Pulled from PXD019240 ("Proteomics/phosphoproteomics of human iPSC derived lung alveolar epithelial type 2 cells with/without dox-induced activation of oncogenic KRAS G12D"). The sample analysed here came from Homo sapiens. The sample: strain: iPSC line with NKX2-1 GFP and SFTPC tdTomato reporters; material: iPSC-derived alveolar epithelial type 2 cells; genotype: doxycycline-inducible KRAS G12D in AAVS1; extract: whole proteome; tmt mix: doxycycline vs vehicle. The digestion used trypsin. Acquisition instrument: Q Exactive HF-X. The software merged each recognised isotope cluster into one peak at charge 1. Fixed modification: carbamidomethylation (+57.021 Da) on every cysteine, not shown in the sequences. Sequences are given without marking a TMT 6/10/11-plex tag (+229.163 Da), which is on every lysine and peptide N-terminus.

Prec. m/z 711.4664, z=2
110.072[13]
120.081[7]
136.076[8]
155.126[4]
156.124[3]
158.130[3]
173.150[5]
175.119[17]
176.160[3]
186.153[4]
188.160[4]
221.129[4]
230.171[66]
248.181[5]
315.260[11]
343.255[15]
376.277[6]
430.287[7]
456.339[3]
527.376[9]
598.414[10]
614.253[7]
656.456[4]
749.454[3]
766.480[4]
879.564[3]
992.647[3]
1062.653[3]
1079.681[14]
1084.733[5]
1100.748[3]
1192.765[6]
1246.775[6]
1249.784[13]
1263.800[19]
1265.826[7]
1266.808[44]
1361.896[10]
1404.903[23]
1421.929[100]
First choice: LSLISKFR
ID confidence: possible
Alternative assignments: ISLLSKFR, possible
Ion assignments for the leading candidate: 1421.929 [parent] | 230.171 [whole tag] | 175.119 [y1] | 343.255 [b1] | 1079.681 [y7] | 315.260 [a1] | 430.287 [b2] | 120.081 [Imm-F] | 656.456 [b4] | 766.480 [y4] | 879.564 [y5] | 749.454 [y4-17] | 1062.653 [y7-17] | 1100.748 [b6] | 992.647 [y6]